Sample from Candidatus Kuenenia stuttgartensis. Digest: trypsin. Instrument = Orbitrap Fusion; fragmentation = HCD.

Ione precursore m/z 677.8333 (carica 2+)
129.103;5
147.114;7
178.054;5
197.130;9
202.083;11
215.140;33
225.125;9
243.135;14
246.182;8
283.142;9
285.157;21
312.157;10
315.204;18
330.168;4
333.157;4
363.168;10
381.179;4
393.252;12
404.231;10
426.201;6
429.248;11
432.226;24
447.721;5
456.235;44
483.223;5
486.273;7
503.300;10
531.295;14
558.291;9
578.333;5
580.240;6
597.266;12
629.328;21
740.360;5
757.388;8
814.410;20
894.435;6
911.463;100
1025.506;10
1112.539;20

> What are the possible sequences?
ELSNPGQAENPAK
Match probability: 0.99

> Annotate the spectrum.
129.103 = y1-H2O+, 147.114 = y1+, 202.083 = int SN, 215.140 = a2+, 225.125 = b2-H2O+, 243.135 = b2+, 283.142 = int PGQ, 312.157 = b3-H2O+, 315.204 = y3+, 330.168 = b3+, 426.201 = b4-H2O+, 429.248 = y4+, 447.721 = y9-NH3++, 456.235 = y9++, 483.223 = int PGQAE, 558.291 = y5+, 597.266 = int PGQAEN, 629.328 = y6+, 740.360 = y7-NH3+, 757.388 = y7+, 814.410 = y8+, 894.435 = y9-NH3+, 911.463 = y9+, 1025.506 = y10+, 1112.539 = y11+